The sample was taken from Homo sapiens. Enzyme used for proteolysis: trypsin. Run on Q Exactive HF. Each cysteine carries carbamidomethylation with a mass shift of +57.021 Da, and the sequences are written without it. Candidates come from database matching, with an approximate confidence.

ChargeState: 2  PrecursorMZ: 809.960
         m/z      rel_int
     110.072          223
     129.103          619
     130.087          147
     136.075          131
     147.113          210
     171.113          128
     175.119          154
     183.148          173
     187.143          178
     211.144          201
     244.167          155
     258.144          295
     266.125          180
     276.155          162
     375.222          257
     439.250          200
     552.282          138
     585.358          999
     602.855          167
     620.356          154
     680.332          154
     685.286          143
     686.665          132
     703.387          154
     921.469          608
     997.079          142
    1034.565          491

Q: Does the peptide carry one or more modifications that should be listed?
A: No, none.

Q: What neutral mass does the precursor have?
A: In daltons, 1617.905, from (m/z − 1.00728) × 2.

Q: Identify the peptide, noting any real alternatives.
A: TLAEHQQLIPLVEK - 99%

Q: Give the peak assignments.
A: 147.11 -> y1, 276.16 -> y2, 375.22 -> y3, 585.36 -> y5, 602.86 -> y10(2+), 552.28 -> b5, 680.33 -> b6, 921.47 -> b8, 1034.57 -> b9, 129.10 -> y1-H2O, 130.09 -> y1-NH3, 258.14 -> y2-H2O, 187.14 -> a2, 183.15 -> IP-CO internal, 211.14 -> IP internal, 266.13 -> HQ internal, 110.07 -> imm H